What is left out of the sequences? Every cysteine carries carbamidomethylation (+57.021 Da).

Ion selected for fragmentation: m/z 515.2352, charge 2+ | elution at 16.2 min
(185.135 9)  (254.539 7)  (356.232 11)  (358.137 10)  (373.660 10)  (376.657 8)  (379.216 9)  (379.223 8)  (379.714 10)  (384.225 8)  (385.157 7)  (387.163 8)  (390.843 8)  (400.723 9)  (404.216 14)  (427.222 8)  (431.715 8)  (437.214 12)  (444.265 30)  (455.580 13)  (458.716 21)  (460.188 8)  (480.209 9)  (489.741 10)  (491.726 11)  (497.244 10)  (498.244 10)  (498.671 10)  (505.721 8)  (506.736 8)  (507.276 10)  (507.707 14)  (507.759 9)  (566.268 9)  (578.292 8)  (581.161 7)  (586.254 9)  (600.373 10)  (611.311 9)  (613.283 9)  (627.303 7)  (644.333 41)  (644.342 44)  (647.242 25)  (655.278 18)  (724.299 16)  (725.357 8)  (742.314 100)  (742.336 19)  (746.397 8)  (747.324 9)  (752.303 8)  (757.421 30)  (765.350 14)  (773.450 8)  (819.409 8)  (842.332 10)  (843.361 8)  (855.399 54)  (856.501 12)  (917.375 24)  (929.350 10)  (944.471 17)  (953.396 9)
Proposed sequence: SSLSNNS(ph)LK, 0.90
Modified residues: phosphorylation on S7
Molecular formula: C38H69N12O19P
Calculated mass: 1028.4540 Da
Error: +1.8 ppm
Bond coverage: 3 of 8
From protein: Ankyrin repeat domain-containing protein 50 (ANKRD50, Q9ULJ7)
Organism: Homo sapiens
Measured neutral mass: 1028.456 Da
Order not shown by the fragments: N5-K9
Fragment assignments: 655.28 is y5 | 742.31 is y6 | 855.40 is y7 | 644.33 is y6-H3PO4 | 724.30 is y6-H2O | 757.42 is y7-H3PO4 | 379.22 is y7-H3PO4²⁺ | 586.25 is b6-NH3

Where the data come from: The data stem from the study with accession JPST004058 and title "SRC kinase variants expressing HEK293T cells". In terms of species, the sample is from Homo sapiens. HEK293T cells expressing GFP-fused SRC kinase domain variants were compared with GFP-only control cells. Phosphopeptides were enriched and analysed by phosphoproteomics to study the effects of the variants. Conditions of this sample: strain: HEK293T; material: cell lysate; extract: TiO2 phosphopeptide enrichment. The protein sample was treated with trypsin for digestion.